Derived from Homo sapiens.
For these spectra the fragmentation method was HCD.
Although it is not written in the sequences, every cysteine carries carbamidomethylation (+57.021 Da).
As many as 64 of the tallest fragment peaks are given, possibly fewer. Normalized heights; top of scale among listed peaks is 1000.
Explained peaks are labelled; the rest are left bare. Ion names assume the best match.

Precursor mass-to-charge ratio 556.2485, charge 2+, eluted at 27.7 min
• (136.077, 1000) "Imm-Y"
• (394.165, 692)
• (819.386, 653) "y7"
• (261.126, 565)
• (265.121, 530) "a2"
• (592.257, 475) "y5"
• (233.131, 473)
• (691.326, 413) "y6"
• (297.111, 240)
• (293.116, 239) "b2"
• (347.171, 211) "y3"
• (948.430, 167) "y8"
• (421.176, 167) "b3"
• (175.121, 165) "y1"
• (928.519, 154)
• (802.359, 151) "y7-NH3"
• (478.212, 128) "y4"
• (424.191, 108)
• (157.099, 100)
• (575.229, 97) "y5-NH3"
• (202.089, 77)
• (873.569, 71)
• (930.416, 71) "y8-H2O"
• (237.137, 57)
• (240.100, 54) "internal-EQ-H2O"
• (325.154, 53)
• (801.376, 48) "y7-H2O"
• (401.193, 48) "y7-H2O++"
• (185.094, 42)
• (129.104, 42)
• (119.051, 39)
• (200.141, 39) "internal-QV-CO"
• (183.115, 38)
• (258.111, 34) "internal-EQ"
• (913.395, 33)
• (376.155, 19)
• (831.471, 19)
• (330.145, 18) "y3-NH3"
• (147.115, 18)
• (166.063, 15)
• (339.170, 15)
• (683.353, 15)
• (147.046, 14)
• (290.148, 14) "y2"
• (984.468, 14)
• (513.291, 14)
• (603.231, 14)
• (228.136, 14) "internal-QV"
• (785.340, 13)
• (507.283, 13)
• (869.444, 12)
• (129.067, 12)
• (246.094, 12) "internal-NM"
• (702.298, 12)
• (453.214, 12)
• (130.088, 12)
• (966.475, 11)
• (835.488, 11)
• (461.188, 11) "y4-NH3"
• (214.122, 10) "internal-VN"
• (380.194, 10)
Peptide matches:
- YEQVNMGDR, 99%
PTMs: none | Precursor error: +5.4 ppm | Matched intensity: 61% | Bonds covered: 8 of 8 | Organism: Homo sapiens | Precursor neutral mass: 1110.482 Da | Stretches of unproven order: none